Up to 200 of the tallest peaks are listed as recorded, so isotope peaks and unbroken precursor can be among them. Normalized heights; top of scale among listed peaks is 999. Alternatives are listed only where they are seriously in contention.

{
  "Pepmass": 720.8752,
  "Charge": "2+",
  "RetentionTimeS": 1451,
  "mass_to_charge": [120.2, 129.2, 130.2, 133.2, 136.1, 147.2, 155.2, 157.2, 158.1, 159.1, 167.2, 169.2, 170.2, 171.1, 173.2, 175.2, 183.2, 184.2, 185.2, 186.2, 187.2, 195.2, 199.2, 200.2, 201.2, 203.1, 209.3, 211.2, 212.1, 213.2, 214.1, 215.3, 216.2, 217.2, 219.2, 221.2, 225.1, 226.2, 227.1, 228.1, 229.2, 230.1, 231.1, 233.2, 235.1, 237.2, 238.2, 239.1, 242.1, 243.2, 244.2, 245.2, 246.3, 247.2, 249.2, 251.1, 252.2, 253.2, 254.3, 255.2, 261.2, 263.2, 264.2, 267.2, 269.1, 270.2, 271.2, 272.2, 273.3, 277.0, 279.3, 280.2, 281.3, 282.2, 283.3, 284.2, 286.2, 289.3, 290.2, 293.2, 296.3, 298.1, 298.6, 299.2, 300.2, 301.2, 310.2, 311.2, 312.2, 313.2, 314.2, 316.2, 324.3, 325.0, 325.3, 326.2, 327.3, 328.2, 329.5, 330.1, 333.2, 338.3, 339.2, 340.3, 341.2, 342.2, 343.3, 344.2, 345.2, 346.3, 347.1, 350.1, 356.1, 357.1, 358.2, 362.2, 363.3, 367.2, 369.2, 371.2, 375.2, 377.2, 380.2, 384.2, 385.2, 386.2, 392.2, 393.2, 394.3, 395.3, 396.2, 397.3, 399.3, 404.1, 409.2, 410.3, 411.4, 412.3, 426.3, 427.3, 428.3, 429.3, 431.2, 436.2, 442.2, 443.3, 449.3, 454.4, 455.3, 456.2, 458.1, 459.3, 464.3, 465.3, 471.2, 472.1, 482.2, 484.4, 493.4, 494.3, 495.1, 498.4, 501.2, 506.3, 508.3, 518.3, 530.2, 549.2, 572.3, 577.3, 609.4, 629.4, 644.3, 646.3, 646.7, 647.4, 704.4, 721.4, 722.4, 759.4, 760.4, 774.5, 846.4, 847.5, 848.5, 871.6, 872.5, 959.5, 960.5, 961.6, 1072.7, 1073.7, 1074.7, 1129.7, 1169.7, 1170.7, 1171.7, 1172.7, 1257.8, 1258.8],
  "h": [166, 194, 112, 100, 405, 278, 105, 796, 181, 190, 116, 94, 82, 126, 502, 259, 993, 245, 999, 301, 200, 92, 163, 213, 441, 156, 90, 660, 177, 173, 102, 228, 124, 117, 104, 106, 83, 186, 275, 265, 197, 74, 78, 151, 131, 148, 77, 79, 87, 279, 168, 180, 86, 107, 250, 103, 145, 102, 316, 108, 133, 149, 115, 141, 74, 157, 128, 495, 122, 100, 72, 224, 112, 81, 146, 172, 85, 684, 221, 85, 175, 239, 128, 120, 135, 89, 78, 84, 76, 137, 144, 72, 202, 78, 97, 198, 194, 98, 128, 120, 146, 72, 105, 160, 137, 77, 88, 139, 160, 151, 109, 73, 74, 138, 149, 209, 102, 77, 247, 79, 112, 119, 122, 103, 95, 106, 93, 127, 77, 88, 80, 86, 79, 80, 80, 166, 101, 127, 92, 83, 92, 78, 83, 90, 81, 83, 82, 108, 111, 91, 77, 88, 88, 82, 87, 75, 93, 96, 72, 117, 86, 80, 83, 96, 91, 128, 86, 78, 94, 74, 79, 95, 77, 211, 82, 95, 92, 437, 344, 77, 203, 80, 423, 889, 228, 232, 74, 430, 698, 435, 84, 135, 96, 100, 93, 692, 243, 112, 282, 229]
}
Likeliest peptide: SPSPIISLQNDNR - very high, 99%
Chemical formula: C60H101N19O22 | Theoretical neutral mass: 1439.7369 Da | Mass error: -0.7 ppm | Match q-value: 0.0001 | Neutral mass: 1439.736 Da | Residues the ladder does not order: S1-P2, N10-D11
Peak identities: 157.2 [a(2) or y(1)-H2O], 175.2 [y(1)], 185.2 [b(2)], 254.3 [b(3)-H2O], 272.2 [b(3)], 289.3 [y(2)], 369.2 [b(4)], 371.2 [y(6)-H2O^2+], 386.2 [y(3)-H2O], 464.3 [b(5)-H2O], 501.2 [y(4)-NH3], 518.3 [y(4)], 577.3 [b(6)-H2O], 646.3 [y(5)], 759.4 [y(6)], 846.4 [y(7)], 959.5 [y(8)], 1072.7 [y(9)], 1169.7 [y(10)]

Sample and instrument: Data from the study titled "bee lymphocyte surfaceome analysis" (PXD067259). The sample is from Apis mellifera. The protease used was trypsin. Fragmentation was carried out by HCD, with Orbitrap Exploris 240 as the instrument. Fragments were measured at unit resolution, so match them within 0.5 m/z.